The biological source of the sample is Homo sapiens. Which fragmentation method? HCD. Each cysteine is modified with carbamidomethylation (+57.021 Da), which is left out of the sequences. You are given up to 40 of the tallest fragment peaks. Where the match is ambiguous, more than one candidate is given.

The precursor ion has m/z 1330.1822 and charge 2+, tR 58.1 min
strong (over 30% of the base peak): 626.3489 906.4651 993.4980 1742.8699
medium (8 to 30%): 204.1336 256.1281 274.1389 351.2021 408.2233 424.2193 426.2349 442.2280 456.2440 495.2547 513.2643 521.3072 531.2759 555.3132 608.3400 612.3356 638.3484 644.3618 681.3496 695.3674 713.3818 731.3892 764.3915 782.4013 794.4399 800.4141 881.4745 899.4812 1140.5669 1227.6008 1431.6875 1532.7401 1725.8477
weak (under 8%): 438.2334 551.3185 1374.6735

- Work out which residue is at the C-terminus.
  Lysine, K.

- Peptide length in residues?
  27 residues long.

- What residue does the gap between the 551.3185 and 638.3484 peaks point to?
  A difference of 87.0299 is observed; it matches serine (S), residue mass 87.0320.

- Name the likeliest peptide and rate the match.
  SSVLGSLSSVPLTGFSFSPGNSSLFGK
Assignment confidence: 0.98

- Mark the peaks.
  * 1742.87 = y17
* 906.47 = y9
* 626.35 = b7-H2O
* 993.50 = y10
* 899.48 = b10-H2O
* 513.26 = b6-H2O
* 1431.69 = y14
* 1227.60 = y12
* 256.13 = b3-H2O
* 644.36 = b7
* 351.20 = y3
* 713.38 = b8-H2O
* 531.28 = b6
* 426.23 = b5-H2O
* 1532.74 = y15
* 731.39 = b8
* 274.14 = b3
* 800.41 = b9-H2O
* 1140.57 = y11
* 638.35 = y6
* 204.13 = y2
* 1725.85 = y17-NH3
* 551.32 = y5
* 1374.67 = y13

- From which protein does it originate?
  Nuclear pore complex protein Nup50 (NUP50, Q9UKX7), residues 279 to 305.

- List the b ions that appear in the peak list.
  b3, b6, b7 and b8.